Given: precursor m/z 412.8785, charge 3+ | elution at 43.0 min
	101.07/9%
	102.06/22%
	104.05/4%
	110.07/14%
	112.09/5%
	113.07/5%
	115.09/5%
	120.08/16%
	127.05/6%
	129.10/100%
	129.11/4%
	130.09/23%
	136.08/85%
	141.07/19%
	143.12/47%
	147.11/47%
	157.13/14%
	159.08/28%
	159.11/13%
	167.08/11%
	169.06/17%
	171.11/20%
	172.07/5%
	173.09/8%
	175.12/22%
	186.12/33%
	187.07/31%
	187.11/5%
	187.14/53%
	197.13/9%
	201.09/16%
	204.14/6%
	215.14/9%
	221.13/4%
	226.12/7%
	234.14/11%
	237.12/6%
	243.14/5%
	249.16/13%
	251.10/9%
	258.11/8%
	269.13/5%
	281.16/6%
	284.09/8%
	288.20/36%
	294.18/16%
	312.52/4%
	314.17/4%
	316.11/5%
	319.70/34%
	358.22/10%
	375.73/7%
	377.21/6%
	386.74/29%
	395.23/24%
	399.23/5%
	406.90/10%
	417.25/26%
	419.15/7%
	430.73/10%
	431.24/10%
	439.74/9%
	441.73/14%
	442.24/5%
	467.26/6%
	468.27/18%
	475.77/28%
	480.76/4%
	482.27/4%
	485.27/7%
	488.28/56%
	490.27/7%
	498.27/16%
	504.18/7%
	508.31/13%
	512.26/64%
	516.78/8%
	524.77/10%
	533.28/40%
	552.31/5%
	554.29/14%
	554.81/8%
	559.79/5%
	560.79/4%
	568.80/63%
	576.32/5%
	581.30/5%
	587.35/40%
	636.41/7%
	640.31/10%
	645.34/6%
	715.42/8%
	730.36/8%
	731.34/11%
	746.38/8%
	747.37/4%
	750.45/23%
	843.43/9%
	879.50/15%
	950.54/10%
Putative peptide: EGDYGKVAEIR (prob. 0.99)
Modifications: none
Formula: C53H85N15O19
Monoisotopic mass: 1235.6146 Da
Mass error: -0.8 ppm
Share of listed intensity explained: 31%
Backbone bonds with an ion: 9 of 10
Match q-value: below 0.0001
Neutral mass: 1235.614 Da
Order not shown by the fragments: G5-K6
Assigned peaks: a1+ at 102.06 | immonium R-NH3 at 112.09 | immonium R at 129.11 | immonium Y at 136.08 | a2+ at 159.08 | b2-H2O+ at 169.06 | y1+ at 175.12 | b2+ at 187.07 | b3-H2O+ at 284.09 | y2+ at 288.20 | y5++ at 294.18 | y8+++ at 312.52 | internal-AEI at 314.17 | y7++ at 386.74 | y3-H2O+ at 399.23 | y3+ at 417.25 | y8++ at 468.27 | y4+ at 488.28 | b5-H2O+ at 504.18 | y9-H2O++ at 516.78 | y10++ at 554.29 | y5+ at 587.35 | b7-H2O+ at 731.34
Likely also present: VADAENKITFK [z=3] - y1+ at 147.11 | b2+ at 171.11 | y3+ at 395.23 | y4+ at 508.31 | y5+ at 636.41 | y6+ at 750.45 | y7+ at 879.50 | y8+ at 950.54

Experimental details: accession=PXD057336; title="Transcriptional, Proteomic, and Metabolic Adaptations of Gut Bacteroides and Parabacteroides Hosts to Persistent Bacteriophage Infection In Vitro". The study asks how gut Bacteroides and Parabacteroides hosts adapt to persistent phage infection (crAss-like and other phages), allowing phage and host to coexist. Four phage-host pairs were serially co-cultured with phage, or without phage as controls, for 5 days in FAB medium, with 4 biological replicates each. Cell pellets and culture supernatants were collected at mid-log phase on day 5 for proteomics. Enzymatic digestion was performed using trypsin. Mass spectrometer Orbitrap Exploris 480, fragmentation HCD.